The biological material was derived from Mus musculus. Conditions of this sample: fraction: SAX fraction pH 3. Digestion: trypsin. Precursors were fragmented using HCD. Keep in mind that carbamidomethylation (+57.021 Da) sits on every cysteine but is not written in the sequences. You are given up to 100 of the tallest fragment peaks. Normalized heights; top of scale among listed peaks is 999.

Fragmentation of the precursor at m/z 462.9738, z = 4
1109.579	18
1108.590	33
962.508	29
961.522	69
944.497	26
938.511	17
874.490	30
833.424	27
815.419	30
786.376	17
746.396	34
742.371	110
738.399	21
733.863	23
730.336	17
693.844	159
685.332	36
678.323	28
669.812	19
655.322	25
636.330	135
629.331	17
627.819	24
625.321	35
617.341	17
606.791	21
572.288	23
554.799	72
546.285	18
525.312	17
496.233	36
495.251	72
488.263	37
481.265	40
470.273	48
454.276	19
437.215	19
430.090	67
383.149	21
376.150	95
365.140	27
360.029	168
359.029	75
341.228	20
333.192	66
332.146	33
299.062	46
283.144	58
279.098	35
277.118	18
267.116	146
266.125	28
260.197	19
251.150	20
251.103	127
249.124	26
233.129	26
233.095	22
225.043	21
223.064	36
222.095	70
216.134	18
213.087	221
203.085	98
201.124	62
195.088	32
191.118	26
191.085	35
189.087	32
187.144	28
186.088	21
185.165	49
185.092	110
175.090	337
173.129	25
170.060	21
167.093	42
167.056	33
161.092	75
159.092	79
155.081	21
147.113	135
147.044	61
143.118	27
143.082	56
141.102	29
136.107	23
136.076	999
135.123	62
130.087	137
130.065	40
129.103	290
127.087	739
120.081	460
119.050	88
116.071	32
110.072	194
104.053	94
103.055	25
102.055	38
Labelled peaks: immonium E 102.055, immonium M 104.053, immonium F 120.081, y1-H2O+ 129.103, y1-NH3+ 130.087, immonium Y 136.076, y1+ 147.113, immonium W 159.092, a2+ 175.090, PD-CO internal 185.092, b2+ 203.085, PD internal 213.087, SK internal 216.134, DY-CO internal 251.103, DY internal 279.098, y2+ 333.192, YPD internal 376.150, y7++ 481.265, y11+++ 495.251, y8-NH3++ 546.285, y8++ 554.799, y4-H2O+ 572.288, y9-NH3++ 627.819, y9++ 636.330, y10-NH3++ 685.332, y10++ 693.844, y11-NH3++ 733.863, y11++ 742.371, y5+ 746.396, y6+ 874.490, y7-NH3+ 944.497, y7+ 961.522, y8+ 1108.590
Putative IDs:
1. AMYPDYFSKREQWK	secure, 99%
Formula: C86H121N21O23S; Precursor error: -0.2 ppm; Share of listed intensity explained: 56%; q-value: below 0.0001; Protein match: NADH dehydrogenase [ubiquinone] 1 beta subcomplex subunit 9 (Ndufb9, Q9CQJ8)